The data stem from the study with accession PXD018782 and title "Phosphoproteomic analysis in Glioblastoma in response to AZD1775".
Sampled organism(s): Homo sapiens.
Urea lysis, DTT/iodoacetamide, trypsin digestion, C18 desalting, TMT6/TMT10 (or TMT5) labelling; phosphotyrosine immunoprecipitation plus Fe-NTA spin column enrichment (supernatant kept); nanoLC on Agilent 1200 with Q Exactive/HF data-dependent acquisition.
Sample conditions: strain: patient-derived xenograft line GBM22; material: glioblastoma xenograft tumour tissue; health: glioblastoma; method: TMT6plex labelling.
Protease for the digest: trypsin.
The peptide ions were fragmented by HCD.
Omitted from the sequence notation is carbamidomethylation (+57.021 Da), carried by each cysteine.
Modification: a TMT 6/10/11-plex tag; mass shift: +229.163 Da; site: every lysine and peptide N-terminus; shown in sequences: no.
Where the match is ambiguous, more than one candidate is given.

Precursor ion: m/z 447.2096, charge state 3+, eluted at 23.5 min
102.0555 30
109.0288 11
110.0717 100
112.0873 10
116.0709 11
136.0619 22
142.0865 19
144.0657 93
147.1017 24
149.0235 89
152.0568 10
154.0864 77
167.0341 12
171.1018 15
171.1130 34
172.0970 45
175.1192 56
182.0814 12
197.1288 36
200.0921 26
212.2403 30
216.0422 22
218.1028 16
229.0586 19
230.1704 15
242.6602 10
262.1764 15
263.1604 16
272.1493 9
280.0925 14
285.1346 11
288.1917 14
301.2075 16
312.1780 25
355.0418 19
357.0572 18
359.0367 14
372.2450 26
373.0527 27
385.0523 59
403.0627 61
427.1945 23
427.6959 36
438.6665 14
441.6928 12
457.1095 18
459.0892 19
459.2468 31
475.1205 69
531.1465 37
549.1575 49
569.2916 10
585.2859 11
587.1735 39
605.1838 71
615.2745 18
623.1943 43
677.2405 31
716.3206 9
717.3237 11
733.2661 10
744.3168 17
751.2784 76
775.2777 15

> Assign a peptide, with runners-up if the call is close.
AAY(+79.97)EHFHR
Estimated confidence: almost certain, 99%
Also possible: none in contention

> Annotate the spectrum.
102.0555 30 Imm-E
109.0288 11 ?
110.0717 100 Imm-H
112.0873 10 Imm-R-NH3
116.0709 11 ?
136.0619 22 ?
142.0865 19 ?
144.0657 93 ?
147.1017 24 ?
149.0235 89 ?
152.0568 10 ?
154.0864 77 ?
167.0341 12 ?
171.1018 15 ?
171.1130 34 ?
172.0970 45 ?
175.1192 56 y1
182.0814 12 ?
197.1288 36 ?
200.0921 26 ?
212.2403 30 ?
216.0422 22 Imm-Y(ph)
218.1028 16 ?
229.0586 19 ?
230.1704 15 intact tag
242.6602 10 ?
262.1764 15 ?
263.1604 16 ?
272.1493 9 ?
280.0925 14 ?
285.1346 11 ?
288.1917 14 ?
301.2075 16 b1
312.1780 25 y2
355.0418 19 ?
357.0572 18 ?
359.0367 14 ?
372.2450 26 b2
373.0527 27 ?
385.0523 59 ?
403.0627 61 ?
427.1945 23 ?
427.6959 36 ?
438.6665 14 ?
441.6928 12 ?
457.1095 18 ?
459.0892 19 ?
459.2468 31 y3
475.1205 69 ?
531.1465 37 ?
549.1575 49 ?
569.2916 10 ?
585.2859 11 ?
587.1735 39 ?
605.1838 71 ?
615.2745 18 b3
623.1943 43 ?
677.2405 31 ?
716.3206 9 a4
717.3237 11 ?
733.2661 10 ?
744.3168 17 b4
751.2784 76 ?
775.2777 15 ?

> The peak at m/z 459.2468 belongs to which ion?
The ion y3 gives the peak at m/z 459.2468; it corresponds to the last 3 residues (FHR), charge 1+.

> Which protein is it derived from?
Periplakin (PPL, O60437), residues 730 to 737.

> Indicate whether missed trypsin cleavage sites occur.
No missed cleavages.

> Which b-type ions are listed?
b1, b2, b3 and b4.